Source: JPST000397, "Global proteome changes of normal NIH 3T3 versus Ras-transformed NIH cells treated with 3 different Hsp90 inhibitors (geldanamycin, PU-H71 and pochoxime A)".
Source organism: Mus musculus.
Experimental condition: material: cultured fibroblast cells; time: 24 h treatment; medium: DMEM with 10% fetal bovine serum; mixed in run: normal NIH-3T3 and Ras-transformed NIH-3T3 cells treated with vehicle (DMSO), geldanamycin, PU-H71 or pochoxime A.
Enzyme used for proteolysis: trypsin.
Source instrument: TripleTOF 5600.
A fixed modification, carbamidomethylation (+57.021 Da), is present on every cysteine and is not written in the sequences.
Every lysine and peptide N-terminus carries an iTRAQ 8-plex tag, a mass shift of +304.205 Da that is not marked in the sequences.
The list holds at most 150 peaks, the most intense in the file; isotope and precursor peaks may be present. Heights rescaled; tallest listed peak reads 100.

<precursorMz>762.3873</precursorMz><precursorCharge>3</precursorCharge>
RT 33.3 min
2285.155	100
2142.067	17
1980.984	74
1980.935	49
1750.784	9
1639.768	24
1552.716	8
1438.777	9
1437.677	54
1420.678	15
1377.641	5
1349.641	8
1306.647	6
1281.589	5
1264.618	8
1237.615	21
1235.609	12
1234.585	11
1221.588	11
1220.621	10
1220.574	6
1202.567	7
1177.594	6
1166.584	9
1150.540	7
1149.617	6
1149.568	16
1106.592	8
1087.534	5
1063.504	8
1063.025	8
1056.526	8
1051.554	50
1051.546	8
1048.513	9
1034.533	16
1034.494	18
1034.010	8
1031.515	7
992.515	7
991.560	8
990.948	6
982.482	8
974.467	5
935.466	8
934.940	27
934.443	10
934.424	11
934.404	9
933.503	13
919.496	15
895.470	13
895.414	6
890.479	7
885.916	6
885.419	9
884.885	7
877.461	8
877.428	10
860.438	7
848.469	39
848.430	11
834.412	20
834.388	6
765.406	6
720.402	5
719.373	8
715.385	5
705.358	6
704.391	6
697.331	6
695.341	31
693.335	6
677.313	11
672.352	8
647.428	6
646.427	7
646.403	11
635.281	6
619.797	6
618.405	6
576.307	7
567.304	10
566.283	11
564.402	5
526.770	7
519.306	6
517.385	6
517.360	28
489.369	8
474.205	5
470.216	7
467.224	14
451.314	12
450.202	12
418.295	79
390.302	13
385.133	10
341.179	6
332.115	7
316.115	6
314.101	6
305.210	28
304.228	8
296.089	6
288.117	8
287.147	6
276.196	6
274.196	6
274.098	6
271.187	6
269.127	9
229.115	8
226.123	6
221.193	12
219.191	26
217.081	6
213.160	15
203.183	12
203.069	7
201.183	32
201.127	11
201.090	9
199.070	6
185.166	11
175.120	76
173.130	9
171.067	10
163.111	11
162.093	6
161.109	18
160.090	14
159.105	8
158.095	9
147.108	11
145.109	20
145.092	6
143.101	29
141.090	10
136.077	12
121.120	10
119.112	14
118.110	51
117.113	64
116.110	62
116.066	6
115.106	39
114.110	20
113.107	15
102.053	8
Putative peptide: LVESDAEADTVREVYER (0.99)
Chemical formula: C90[13C]7H157N26[15N]O36 | Error: -3.9 ppm | Matched intensity: 51% | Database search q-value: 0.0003 | Protein: Crooked neck-like protein 1 (Crnkl1, P63154) | Species: Mus musculus | Precursor neutral mass: 2284.140 Da
Marked peaks:
113.107 → reporter
114.110 → reporter
115.106 → reporter
116.110 → reporter
117.113 → reporter
118.110 → reporter
119.112 → reporter
121.120 → reporter
136.077 → immonium Y
158.095 → y_1-NH3
175.120 → y_1
288.117 → internal ADT
305.210 → whole tag
316.115 → internal DAE
390.302 → a_1
418.295 → b_1
450.202 → y_3-NH3
467.224 → y_3
489.369 → a_2
517.360 → b_2
566.283 → y_4
618.405 → a_3
646.403 → b_3
677.313 → y_5-H2O
695.341 → y_5
834.412 → y_6-NH3
848.469 → b_5
860.438 → b_13^2
884.885 → y_15^2
919.496 → b_6
934.443 → y_16^2
982.482 → b_15-H2O^2
1034.533 → y_8-NH3
1051.554 → y_8
1149.568 → y_9-NH3
1166.584 → y_9
1220.574 → y_10-NH3
1234.585 → b_9
1237.615 → y_10
1349.641 → y_11-NH3
1420.678 → y_12-NH3
1437.677 → y_12
1552.716 → y_13
1639.768 → y_14
1750.784 → y_15-H2O
2285.155 → parent